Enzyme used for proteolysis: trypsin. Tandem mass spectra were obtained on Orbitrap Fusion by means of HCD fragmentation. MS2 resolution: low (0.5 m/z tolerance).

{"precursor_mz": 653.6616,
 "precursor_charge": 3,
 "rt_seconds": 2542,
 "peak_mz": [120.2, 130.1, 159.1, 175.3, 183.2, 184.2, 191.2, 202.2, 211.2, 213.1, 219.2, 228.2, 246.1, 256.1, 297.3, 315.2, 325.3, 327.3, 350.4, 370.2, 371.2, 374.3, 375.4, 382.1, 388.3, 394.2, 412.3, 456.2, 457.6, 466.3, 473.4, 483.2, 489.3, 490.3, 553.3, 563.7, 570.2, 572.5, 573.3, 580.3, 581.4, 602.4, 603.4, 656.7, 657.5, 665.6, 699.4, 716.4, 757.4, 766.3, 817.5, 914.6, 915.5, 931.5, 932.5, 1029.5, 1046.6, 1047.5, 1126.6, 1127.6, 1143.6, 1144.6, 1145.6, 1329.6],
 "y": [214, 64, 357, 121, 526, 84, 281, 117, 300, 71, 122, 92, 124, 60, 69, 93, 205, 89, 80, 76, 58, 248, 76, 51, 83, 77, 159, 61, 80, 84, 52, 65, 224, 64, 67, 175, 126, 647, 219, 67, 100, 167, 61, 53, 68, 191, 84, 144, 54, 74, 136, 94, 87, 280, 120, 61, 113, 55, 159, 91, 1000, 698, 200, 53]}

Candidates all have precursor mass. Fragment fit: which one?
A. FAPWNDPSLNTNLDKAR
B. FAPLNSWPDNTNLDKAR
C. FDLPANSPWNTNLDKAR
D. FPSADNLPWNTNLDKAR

Answer B: FAPLNSWPDNTNLDKAR. b and y ions matched: 11 for A, 16 for B, 10 for C and 9 for D.

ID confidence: 0.99
Fragment matches: 175.3 = y1, 246.1 = y2, 374.3 = y3, 489.3 = y4, 602.4 = y5, 716.4 = y6, 817.5 = y7, 931.5 = y8, 466.3 = y8^2, 1046.6 = y9, 1143.6 = y10, 572.5 = y10^2, 382.1 = y10^3, 1329.6 = y11, 665.6 = y11^2, 581.4 = y15^3, 219.2 = b2, 228.2 = y2-H2O, 699.4 = y6-NH3, 1029.5 = y9-NH3, 1126.6 = y10-NH3, 191.2 = a2, 120.2 = F immonium, 159.1 = W immonium, 375.4 = y3 isotope, 490.3 = y4 isotope, 603.4 = y5 isotope, 932.5 = y8 isotope, 1047.5 = y9 isotope, 1127.6 = y10-NH3 isotope, 1144.6 = y10 isotope